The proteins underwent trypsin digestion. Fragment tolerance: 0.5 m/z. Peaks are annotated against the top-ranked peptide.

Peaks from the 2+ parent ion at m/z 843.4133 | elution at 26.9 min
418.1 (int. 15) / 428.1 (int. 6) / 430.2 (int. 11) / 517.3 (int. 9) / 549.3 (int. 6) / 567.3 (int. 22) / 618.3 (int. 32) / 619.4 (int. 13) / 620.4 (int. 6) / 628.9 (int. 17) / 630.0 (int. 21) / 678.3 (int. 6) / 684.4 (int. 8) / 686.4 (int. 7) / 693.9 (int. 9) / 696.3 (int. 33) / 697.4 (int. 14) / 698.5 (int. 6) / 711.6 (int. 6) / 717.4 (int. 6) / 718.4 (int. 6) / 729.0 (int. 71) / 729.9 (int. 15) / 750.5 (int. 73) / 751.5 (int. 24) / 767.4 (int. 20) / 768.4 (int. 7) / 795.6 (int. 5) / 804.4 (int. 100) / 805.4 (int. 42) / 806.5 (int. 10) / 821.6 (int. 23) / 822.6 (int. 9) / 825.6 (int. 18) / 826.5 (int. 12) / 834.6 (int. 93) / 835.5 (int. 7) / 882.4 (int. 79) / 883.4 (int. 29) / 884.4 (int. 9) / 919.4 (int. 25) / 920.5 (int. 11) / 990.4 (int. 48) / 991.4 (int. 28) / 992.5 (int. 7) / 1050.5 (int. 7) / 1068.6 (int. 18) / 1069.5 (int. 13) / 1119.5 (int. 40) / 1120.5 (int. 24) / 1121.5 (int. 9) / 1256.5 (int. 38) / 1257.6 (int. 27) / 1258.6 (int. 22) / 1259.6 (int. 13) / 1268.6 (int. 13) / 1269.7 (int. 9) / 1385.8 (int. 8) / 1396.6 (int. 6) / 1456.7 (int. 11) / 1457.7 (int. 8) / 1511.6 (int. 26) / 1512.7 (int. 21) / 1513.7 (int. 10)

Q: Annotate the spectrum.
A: 418.1 (y3 +QDR), 517.3 (y4 +V), 618.3 (y5 +T), 717.4 (y6 +V), 804.4 (y7 +S), 919.4 (y8 +D), 990.4 (y9 +A), 1119.5 (y10 +E), 1256.5 (y11 +H), 628.9 (y11^2), 1385.8 (y12 +E), 1456.7 (y13 +A), 729.0 (y13^2), 430.2 (b4), 567.3 (b5 +H), 696.3 (b6 +E), 767.4 (b7 +A), 882.4 (b8 +D), 1068.6 (b10 +SV), 1268.6 (b12 +TV), 1396.6 (b13 +Q), 1511.6 (b14 +D), 684.4 (y12-H2O^2), 549.3 (b5-H2O), 678.3 (b6-H2O), 1050.5 (b10-H2O), 834.6 (p-H2O^2), 619.4 (y5 13C), 697.4 (b6 13C), 768.4 (b7 13C), 805.4 (y7 13C), 883.4 (b8 13C), 920.5 (y8 13C), 991.4 (y9 13C), 1069.5 (b10 13C), 1120.5 (y10 13C), 1257.6 (y11 13C), 1269.7 (b12 13C), 1457.7 (y13 13C), 1512.7 (b14 13C)

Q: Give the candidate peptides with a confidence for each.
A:
  TKAEHEADSVTVQDR (confidence 0.99)

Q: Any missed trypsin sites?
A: n = 1; after K2.